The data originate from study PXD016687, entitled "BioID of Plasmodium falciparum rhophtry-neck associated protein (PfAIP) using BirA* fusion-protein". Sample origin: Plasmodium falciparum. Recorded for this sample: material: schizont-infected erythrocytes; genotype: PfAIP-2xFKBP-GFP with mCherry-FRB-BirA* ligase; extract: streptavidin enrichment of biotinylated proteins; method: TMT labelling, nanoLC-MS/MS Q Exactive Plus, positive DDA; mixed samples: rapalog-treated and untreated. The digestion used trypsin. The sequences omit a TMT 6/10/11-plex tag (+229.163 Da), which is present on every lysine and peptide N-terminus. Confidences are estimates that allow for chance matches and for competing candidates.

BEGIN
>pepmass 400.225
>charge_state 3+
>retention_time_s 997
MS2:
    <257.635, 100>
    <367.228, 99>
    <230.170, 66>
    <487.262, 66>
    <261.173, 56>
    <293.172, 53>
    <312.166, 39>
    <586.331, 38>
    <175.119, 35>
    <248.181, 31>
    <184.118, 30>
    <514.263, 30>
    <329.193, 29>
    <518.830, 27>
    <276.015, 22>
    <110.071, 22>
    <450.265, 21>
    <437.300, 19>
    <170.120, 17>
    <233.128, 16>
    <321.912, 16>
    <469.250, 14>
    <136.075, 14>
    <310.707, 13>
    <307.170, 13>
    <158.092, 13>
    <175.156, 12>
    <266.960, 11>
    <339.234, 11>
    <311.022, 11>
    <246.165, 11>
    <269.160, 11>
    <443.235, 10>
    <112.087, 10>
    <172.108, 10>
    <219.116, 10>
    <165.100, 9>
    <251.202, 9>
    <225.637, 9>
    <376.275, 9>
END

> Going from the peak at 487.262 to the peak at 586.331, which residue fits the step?
Here the gap is 99.069, a match for valine (V) with its residue mass of 99.068.

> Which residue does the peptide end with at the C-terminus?
Arginine, written R.

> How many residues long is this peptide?
9 residues in total.

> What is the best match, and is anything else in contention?
HM(+15.99)VVGTPGR
Match probability: 0.99
Runners-up: -

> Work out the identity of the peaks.
  175.119 y1
  329.193 y3
  165.100 y3 2+
  487.262 y5
  586.331 y6
  367.228 b1
  184.118 b1 2+
  514.263 b2
  257.635 b2 2+
  307.170 b3 2+
  158.092 y1-NH3
  312.166 y3-NH3
  469.250 y5-H2O
  450.265 b2-CH4SO
  339.234 a1
  110.071 immonium H
  112.087 immonium R-NH3
  230.170 tag ion

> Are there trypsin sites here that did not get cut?
Count: 0.

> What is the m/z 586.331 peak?
Ion y6 is the peak at m/z 586.331: the last 6 residues (VGTPGR), charge 1+.